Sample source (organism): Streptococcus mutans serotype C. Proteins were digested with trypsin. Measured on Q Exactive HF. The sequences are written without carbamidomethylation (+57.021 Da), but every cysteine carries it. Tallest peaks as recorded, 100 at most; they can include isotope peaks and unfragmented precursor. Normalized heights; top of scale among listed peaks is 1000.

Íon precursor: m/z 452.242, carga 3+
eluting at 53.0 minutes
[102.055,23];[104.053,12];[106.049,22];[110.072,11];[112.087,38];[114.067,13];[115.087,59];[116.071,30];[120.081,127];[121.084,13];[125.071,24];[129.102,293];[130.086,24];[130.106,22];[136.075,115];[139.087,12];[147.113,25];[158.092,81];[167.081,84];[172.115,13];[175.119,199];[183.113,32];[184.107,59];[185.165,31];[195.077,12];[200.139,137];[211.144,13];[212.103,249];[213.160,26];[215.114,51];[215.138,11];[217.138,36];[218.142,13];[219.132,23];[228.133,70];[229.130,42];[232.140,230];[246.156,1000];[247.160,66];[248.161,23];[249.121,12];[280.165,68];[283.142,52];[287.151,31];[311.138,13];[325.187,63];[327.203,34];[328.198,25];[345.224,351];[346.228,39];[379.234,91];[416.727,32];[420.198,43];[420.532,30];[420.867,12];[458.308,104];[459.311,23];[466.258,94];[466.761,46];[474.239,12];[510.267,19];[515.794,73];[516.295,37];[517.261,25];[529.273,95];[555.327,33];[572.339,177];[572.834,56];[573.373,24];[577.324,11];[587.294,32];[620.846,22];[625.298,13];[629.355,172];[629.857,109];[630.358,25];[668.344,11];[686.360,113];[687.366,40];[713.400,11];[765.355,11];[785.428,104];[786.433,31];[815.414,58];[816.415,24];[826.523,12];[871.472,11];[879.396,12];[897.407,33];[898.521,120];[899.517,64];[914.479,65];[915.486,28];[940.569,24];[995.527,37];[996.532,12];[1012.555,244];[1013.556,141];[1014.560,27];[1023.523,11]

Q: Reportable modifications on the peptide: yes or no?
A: Reportable modification: yes; deamidation on N5.

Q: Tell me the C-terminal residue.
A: Arginine [R].

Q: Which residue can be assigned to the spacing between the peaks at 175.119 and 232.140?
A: The residue matching the gap of 57.021 is glycine (G), residue mass 57.021.

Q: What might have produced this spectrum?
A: AKYFN[Deamidated]GTNILGR [0.98]

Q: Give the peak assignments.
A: imm R-NH3 = 112.087; imm F = 120.081; imm F 13C = 121.084; imm Y = 136.075; y1-NH3 = 158.092; y1 = 175.119; b2-NH3 = 183.113; b2 = 200.139; y2-NH3 = 215.114; y2 = 232.140; y3-NH3 = 328.198; y3 = 345.224; y3 13C = 346.228; y4 = 458.308; y4 13C = 459.311; b4 = 510.267; y5-NH3 = 555.327; b5 = 625.298; y7-NH3 = 713.400; b7-H2O = 765.355; b8-H2O = 879.396; b8 = 897.407

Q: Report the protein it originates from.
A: Glucosyltransferase-I (gtfB, P08987), residues 1019 to 1030 (not unique: other genes encoding it, 2).

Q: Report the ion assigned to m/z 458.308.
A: At m/z 458.308 the ion is y4, which denotes the last 4 residues (ILGR), charge 1+.